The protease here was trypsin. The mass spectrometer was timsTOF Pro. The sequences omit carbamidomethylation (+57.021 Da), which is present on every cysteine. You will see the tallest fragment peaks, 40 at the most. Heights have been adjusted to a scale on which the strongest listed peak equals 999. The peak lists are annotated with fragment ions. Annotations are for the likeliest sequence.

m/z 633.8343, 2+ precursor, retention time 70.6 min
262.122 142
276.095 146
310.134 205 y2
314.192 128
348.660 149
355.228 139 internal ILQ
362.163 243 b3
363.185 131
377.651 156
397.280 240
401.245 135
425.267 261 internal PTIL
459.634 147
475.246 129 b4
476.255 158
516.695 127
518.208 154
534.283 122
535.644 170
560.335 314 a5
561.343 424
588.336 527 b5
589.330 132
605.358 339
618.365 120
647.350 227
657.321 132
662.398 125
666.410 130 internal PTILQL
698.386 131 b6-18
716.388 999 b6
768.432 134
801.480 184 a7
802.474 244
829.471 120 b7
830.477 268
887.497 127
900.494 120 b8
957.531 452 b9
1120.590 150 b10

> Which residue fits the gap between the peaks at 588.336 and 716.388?
Subtraction gives 128.052, which matches the residue mass of glutamine (Q) (128.059).

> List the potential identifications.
{"YPTILQLAGYQ": "95%"}

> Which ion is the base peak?
That peak, m/z 716.388, is b6: the first 6 residues (YPTILQ), charge 1+.

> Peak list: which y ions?
y2.